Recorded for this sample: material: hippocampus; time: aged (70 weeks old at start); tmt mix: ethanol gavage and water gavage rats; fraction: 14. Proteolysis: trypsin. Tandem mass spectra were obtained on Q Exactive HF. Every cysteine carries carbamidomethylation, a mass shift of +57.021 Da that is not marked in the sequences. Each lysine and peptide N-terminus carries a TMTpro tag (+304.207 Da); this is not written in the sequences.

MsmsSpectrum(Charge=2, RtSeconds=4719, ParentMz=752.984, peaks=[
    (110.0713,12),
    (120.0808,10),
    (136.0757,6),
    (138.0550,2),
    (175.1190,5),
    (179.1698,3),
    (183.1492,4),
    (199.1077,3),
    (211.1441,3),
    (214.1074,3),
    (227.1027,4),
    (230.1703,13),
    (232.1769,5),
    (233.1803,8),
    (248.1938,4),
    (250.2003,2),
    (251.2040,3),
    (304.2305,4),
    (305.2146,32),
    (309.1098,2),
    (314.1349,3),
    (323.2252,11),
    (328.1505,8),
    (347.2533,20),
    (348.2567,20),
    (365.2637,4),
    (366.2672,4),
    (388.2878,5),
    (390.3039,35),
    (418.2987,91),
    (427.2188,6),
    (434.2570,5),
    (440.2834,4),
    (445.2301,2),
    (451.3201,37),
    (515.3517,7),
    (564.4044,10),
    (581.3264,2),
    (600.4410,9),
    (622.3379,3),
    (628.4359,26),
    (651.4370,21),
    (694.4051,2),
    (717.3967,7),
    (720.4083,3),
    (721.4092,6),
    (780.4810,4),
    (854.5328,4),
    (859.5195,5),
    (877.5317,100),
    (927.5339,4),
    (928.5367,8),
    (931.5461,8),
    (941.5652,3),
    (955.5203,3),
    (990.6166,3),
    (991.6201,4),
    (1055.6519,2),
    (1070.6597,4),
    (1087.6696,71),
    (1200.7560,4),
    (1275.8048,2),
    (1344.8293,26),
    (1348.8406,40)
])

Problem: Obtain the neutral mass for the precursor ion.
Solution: 1503.953 Da [(m/z − 1.00728) × 2].

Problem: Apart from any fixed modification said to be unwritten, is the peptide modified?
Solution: None.

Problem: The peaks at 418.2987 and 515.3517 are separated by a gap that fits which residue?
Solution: Observed difference: 97.0530. Matching residue: proline (P). Residue mass: 97.0528.

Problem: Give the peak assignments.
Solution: 451.3201 y1; 564.4044 y2; 651.4370 y3; 780.4810 y4; 877.5317 y5; 990.6166 y6; 1087.6696 y7; 418.2987 b1; 515.3517 b2; 628.4359 b3; 854.5328 b5; 941.5652 b6; 859.5195 y5-H2O; 390.3039 a1; 600.4410 a3; 183.1492 int(PL-CO); 199.1077 int(PE-CO); 211.1441 int(PL); 227.1027 int(PE); 314.1349 int(PES); 427.2188 int(LPES); 305.2146 tag ion; 991.6201 y6 13C

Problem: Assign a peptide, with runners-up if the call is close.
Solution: LPLPESLK - very strong

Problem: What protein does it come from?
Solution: Protein-L-isoaspartate O-methyltransferase domain-containing protein 1 (Pcmtd1, A0A8I5YBY9), residues 348 to 355.

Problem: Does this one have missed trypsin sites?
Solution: None present.